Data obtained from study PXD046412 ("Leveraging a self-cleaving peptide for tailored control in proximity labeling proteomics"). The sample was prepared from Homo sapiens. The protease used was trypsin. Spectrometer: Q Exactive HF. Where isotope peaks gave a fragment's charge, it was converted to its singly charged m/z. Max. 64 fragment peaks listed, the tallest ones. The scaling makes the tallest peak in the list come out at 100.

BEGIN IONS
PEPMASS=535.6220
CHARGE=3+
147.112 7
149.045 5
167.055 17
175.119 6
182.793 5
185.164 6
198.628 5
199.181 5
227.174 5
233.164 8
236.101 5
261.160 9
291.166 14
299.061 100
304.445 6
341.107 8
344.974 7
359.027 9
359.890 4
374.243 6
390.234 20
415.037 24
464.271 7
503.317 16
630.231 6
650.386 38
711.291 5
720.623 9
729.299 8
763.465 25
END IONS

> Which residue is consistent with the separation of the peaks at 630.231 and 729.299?
Here the gap is 99.068, a match for valine (V) with its residue mass of 99.068.

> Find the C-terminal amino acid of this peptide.
Lysine (K).

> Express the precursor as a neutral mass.
Using (m/z − 1.00728) × 3, the mass is 1603.844 Da.

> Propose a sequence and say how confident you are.
ENDPSSVLLFLVGSK
Confidence: confident
Alternatives: none found

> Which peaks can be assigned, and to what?
- y1 +K, 147.112
- y3 +GS, 291.166
- y4 +V, 390.234
- y5 +L, 503.317
- y6 +F, 650.386
- y7 +L, 763.465
- b6, 630.231
- b7 +V, 729.299
- b3-18, 341.107
- b7-18, 711.291
- int. LLF, 374.243

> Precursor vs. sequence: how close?
Theory gives m/z 535.6225; the error is then -1.0 ppm.

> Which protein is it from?
Ras-related protein Rab-34 (RAB34, Q9BZG1), residues 153 to 167.

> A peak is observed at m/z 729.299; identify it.
You are looking at b7 at m/z 729.299, which corresponds to the first 7 residues (ENDPSSV), charge 1+.